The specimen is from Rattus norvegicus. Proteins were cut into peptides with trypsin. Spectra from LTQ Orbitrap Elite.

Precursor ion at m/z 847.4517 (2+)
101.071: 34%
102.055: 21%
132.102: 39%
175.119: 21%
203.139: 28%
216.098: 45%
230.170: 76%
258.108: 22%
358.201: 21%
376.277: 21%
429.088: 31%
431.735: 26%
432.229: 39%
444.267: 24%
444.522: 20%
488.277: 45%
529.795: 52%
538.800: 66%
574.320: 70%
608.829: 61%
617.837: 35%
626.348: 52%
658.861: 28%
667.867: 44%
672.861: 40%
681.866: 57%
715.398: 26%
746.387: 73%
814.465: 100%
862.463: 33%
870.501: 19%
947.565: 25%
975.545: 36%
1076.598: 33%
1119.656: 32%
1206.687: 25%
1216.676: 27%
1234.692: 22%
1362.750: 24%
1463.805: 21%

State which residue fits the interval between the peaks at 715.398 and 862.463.
The gap equals 147.065 and corresponds to phenylalanine (F), which has a residue mass of 147.068.

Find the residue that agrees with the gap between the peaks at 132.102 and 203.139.
The peaks are 71.037 apart, matching alanine (A) with residue mass 71.037.

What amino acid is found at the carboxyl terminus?
Leucine or isoleucine, written L/I.

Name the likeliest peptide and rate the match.
(+229.16)-RAEEFLTASQEAL, probability 99%

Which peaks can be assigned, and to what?
101.071: immonium Q; 102.055: immonium E; 132.102: y1; 203.139: y2; 216.098: int SQ; 230.170: cleaved tag; 258.108: int QE; 488.277: b6++; 529.795: b7-H2O++; 538.800: b7++; 574.320: b8++; 608.829: b9-H2O++; 617.837: b9++; 672.861: b10-H2O++; 681.866: b10++; 715.398: b4; 746.387: b11++; 862.463: b5; 975.545: b6; 1076.598: b7

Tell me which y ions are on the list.
y1 and y2.

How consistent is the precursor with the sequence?
Taking 847.4516 as the calculated m/z, the error equals +0.2 ppm.